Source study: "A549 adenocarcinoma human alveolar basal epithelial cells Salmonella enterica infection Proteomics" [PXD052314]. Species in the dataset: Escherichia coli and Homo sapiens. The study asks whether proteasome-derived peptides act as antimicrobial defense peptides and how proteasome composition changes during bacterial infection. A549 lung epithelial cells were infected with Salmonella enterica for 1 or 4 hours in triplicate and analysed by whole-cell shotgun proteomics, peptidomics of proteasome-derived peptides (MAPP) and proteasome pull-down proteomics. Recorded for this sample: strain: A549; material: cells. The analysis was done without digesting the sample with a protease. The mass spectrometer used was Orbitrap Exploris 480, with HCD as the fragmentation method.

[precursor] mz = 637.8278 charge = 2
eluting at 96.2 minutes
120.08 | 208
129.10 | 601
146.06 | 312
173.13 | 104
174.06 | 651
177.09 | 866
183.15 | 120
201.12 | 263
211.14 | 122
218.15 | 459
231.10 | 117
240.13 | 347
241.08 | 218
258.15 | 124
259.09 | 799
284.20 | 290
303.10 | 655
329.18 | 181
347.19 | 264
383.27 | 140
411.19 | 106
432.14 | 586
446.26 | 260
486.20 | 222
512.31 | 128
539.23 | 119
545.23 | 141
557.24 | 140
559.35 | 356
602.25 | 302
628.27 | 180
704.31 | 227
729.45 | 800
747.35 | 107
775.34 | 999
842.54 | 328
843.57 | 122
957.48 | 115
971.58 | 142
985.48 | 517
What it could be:
#1 APGCLDAFPLLSA (90%)
Modifications: none | Formula: C58H91N13O17S | Calculated monoisotopic mass: 1273.6377 Da | From protein: Glutathione S-transferase P (GSTP1, P09211) | Order not shown by the fragments: A1-D6, P9-L10, S12-A13
Marked peaks:
m/z 177.09: y2+
m/z 557.24: b6+
m/z 628.27: b7+
m/z 775.34: b8+
m/z 985.48: b10+
m/z 539.23: b6-H2O+
m/z 747.35: a8+
m/z 957.48: a10+
m/z 486.20: internal PGCLD
m/z 120.08: imm(F)